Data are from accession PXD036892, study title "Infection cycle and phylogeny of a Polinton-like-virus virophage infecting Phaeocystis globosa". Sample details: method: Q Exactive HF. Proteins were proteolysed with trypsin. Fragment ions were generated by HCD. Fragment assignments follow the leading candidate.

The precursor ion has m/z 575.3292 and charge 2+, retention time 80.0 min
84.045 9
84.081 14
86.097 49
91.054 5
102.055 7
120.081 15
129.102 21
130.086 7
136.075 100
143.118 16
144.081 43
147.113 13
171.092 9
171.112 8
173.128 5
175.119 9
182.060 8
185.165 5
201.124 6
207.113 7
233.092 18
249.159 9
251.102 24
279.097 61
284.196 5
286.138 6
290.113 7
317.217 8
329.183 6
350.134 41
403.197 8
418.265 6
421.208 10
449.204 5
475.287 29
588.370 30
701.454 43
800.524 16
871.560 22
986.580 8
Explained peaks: 147.113 = y1+ | 317.217 = y3+ | 418.265 = y4+ | 475.287 = y5+ | 588.370 = y6+ | 701.454 = y7+ | 800.524 = y8+ | 871.560 = y9+ | 986.580 = y10+ | 279.097 = b2+ | 350.134 = b3+ | 449.204 = b4+ | 129.102 = y1-H2O+ | 130.086 = y1-NH3+ | 251.102 = a2+ | 421.208 = a4+ | 143.118 = int. AV-CO | 171.112 = int. AV | 284.196 = int. AVI | 286.138 = int. DAV | 329.183 = int. LGTG | 84.081 = imm(K-NH3) | 86.097 = imm(L/I) | 136.075 = imm(Y)
Top candidate: YDAVILGTGLK
P(correct): 0.99
Could also be: none close
Modified residues: none
Chemical formula: C53H88N12O16
Calculated monoisotopic mass: 1148.6441 Da
Backbone bonds with an ion: 9 of 10
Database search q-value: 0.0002
Source protein: Rab GDP dissociation inhibitor (PANT1444_LOCUS5469, A0A7S0HHQ9)
Position in protein: 40-50
Precursor neutral mass: 1148.644 Da
Order not shown by the fragments: G9-L10